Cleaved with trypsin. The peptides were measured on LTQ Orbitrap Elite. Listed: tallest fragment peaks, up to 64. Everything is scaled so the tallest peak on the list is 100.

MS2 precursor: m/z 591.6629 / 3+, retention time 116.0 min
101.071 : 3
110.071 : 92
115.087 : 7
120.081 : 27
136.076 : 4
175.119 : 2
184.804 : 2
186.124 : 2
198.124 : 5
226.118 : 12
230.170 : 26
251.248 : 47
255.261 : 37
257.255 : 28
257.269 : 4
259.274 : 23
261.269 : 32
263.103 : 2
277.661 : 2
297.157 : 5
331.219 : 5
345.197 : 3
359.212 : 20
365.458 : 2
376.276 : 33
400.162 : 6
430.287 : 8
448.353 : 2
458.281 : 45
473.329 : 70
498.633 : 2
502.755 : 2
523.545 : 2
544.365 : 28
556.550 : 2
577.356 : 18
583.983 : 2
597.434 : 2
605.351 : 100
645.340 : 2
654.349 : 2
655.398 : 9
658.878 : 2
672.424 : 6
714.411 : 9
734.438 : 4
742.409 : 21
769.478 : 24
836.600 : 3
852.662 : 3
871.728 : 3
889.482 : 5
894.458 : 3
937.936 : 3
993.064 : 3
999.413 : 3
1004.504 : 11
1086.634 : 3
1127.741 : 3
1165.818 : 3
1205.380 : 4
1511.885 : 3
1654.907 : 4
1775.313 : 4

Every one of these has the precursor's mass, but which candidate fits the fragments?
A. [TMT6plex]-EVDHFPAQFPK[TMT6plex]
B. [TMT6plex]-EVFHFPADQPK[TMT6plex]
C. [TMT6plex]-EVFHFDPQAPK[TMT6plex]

C; [TMT6plex]-EVFHFDPQAPK[TMT6plex]. Compare the matched b and y ions: 4 for A, 7 for B and 12 for C.

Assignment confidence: confident, 99%
Identified fragments: 101.07 imm Q | 110.07 imm H | 120.08 imm F | 198.12 internal PQ-CO | 226.12 internal PQ | 230.17 intact tag | 263.10 internal FD | 297.16 internal PQA | 331.22 a1+ | 359.21 b1+ | 376.28 y1+ | 400.16 internal HFD | 430.29 a2+ | 458.28 b2+ | 473.33 y2+ | 502.76 b6++ | 544.37 y3+ | 577.36 a3+ | 605.35 b3+ | 655.40 y4-NH3+ | 672.42 y4+ | 714.41 a4+ | 742.41 b4+ | 769.48 y5+ | 889.48 b5+ | 1004.50 b6+